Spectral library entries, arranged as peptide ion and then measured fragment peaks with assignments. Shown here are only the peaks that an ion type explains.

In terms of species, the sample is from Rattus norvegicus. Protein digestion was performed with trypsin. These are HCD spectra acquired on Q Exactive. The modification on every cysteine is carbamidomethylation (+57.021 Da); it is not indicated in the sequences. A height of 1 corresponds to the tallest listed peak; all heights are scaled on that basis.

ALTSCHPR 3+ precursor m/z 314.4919
157.133/0.51 "a2", 158.092/0.24 "y1-NH3", 175.119/1.00 "y1", 185.129/0.18 "b2", 254.160/0.20 "y2-H2O", 272.172/0.87 "y2", 285.134/0.07 "y4++", 409.230/0.14 "y3", 569.260/0.12 "y4"
Conf.: confident, 99%

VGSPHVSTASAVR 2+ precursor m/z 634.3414
157.097/0.58 "b2", 167.081/0.04 "int. SP-H2O", 175.119/0.24 "y1", 185.092/0.30 "int. SP", 207.124/0.08 "int. PH-CO", 209.140/0.05 "int. HV-CO", 226.120/0.07 "b3-H2O", 235.119/0.50 "int. PH", 237.135/0.09 "int. HV", 244.130/0.10 "b3"
304.142/0.07 "int. SPH-H2O", 322.152/0.04 "int. SPH", 334.187/0.07 "int. PHV", 432.251/0.07 "y4", 450.246/0.09 "a5", 460.231/0.04 "b5-H2O", 464.254/0.18 "y9++", 478.242/0.20 "b5", 503.293/0.08 "y5", 512.778/0.38 "y10++"
547.290/0.04 "b12++", 549.316/0.12 "a6", 556.293/0.04 "y11++", 559.296/0.06 "b6-H2O", 577.308/0.14 "b6", 584.808/0.05 "y12++", 604.336/0.14 "y6", 625.330/0.08 "precursor-H2O++", 691.372/1.00 "y7", 790.440/0.71 "y8"
927.497/0.26 "y9", 1024.542/0.13 "y10", 1168.595/0.03 "y12"
Conf.: confident, 99%

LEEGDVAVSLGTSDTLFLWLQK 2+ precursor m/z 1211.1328
215.139/0.16 "a2", 242.150/0.09 "int. LQ", 243.133/0.26 "b2", 257.161/0.13 "y2-H2O", 258.145/0.21 "y2-NH3", 275.172/0.15 "y2", 284.088/0.08 "int. EGD-H2O", 302.096/0.17 "int. EGD", 316.113/0.08 "int. EEG", 343.160/0.10 "int. GDVA"
372.177/0.10 "b3", 388.255/0.27 "y3", 431.140/0.13 "int. EEGD", 526.209/0.15 "b5-H2O", 544.221/0.27 "b5", 574.335/0.60 "y4", 615.295/0.15 "a6", 625.283/0.08 "b6-H2O", 643.290/0.18 "b6", 686.336/0.09 "a7"
687.422/0.29 "y5", 696.319/0.09 "b7-H2O", 714.330/0.30 "b7", 795.380/0.08 "b8-H2O", 813.398/0.17 "b8", 834.488/0.27 "y6", 1048.621/0.14 "y8", 1163.639/0.10 "y9", 1250.677/0.20 "y10", 1351.722/0.15 "y11"
1408.747/0.79 "y12", 1521.826/0.27 "y13", 1591.828/0.11 "y14-NH3", 1608.861/1.00 "y14", 1707.929/0.37 "y15"
Conf.: confident, 99%

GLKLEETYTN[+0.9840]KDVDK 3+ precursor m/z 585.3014
143.118/0.78 "a2", 147.113/1.00 "y1", 171.111/0.23 "b2", 262.137/0.38 "y2", 361.203/0.33 "y3", 473.219/0.15 "int. LEET", 476.229/0.27 "y4", 542.762/0.17 "y9++", 604.325/0.23 "y5", 719.351/0.28 "y6"
728.335/0.20 "y12++", 753.402/0.16 "b7-H2O", 792.374/0.20 "y13++", 820.402/0.70 "y7", 983.446/0.27 "y8"
Conf.: confident, 99%

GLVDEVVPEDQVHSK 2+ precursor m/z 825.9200
143.118/0.09 "a2", 147.113/0.04 "y1", 171.113/0.13 "b2", 215.103/0.05 "int. VD", 228.134/0.07 "int. QV", 234.146/0.04 "y2", 245.077/0.07 "int. DE", 270.180/0.07 "b3", 344.145/0.17 "int. VDE", 353.193/0.03 "y3-H2O"
367.197/0.03 "b4-H2O", 371.203/0.13 "y3", 385.211/0.07 "b4", 443.215/0.06 "int. VDEV", 470.277/0.03 "y4", 486.254/0.05 "a5", 496.242/0.05 "b5-H2O", 514.250/0.15 "b5", 581.305/0.03 "y5-NH3", 585.324/0.07 "a6"
595.308/0.05 "b6-H2O", 598.337/0.07 "y5", 613.317/0.15 "b6", 706.315/0.07 "int. PEDQVH", 712.392/0.04 "b7", 713.365/0.05 "y6", 842.404/0.03 "y7", 921.443/0.08 "y8-H2O", 939.452/1.00 "y8", 1020.500/0.04 "y9-H2O"
1038.522/0.37 "y9", 1137.588/0.10 "y10", 1266.611/0.06 "y11", 1381.660/0.10 "y12"
Conf.: confident, 99%

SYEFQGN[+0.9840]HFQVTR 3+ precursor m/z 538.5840
158.093/0.04 "y1-NH3", 173.129/0.06 "int. VT-CO", 175.119/0.19 "y1", 201.124/0.04 "int. VT", 223.108/1.00 "a2", 251.103/0.20 "b2", 265.119/0.07 "int. YE-CO", 276.134/0.06 "int. FQ", 276.167/0.08 "y2", 293.113/0.06 "int. YE"
310.115/0.03 "int. GN[+0.9840]H", 375.236/0.09 "y3", 380.147/0.04 "b3", 394.212/0.06 "y6++", 503.293/0.13 "y4", 535.263/0.04 "y9-H2O++", 535.755/0.09 "y9-NH3++", 650.362/0.23 "y5", 787.419/0.15 "y6", 902.449/0.07 "y7"
941.458/0.03 "y8-H2O", 959.468/0.20 "y8", 1087.523/0.03 "y9"
Conf.: confident, 99%